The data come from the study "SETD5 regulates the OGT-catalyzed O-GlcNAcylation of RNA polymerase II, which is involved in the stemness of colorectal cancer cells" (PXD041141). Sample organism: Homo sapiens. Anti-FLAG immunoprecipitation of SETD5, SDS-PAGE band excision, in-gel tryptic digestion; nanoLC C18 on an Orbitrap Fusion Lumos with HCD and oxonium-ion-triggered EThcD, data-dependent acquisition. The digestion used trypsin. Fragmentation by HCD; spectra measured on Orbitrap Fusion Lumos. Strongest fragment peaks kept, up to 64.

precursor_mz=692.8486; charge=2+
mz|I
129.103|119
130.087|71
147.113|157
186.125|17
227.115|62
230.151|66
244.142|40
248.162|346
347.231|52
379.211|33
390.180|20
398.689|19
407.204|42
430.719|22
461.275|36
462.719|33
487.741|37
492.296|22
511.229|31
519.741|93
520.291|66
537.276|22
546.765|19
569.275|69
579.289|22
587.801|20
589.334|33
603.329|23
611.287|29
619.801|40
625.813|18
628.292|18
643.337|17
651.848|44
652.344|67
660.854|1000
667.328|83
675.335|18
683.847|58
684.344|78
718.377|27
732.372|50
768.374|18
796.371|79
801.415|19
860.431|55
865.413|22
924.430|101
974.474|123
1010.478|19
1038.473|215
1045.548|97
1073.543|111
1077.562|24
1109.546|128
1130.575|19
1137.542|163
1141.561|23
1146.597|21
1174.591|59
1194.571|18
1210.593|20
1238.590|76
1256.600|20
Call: SRYLM(+15.99)EQNVTK
Estimated confidence: near certain
Modified residues: oxidation on M5 | Monoisotopic mass: 1383.6816 Da | Precursor error: +0.7 ppm | Intensity explained: 89% | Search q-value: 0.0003 | Source protein: Histone-lysine N-methyltransferase SETD5 (SETD5, Q9C0A6) | Protein positions: 836-846 | Protein's organism: Homo sapiens | Precursor neutral mass: 1383.683 Da | Stretches of unproven order: S1-R2
Assignments:
parent-CH4SO^2: 660.854
y2: 248.162
b8: 1038.473
b9: 1137.542
y1: 147.113
a9: 1109.546
b8-CH4SO: 974.474
y1-H2O: 129.103
b9-CH4SO: 1073.543
b7: 924.430
b8^2: 519.741
b5: 667.328
b6: 796.371
parent-NH3^2: 684.344
b10: 1238.590
y1-NH3: 130.087
b9^2: 569.275
b4: 520.291
y2-H2O: 230.151
b2-NH3: 227.115
b10-CH4SO: 1174.591
parent-H2O^2: 683.847
b7-CH4SO: 860.431
y3: 347.231
b6-CH4SO: 732.372
b3: 407.204
b10^2: 619.801
b2: 244.142
y4: 461.275
y5: 589.334
a3: 379.211
b7^2: 462.719
b8-NH3^2: 511.229
b10-NH3^2: 611.287
y6: 718.377
y9-CH4SO: 1077.562
b5-CH4SO: 603.329
y9: 1141.561
a4: 492.296
y7: 865.413
b3-NH3: 390.180
a10: 1210.593
a8: 1010.478
b6^2: 398.689
y7-CH4SO: 801.415
a6: 768.374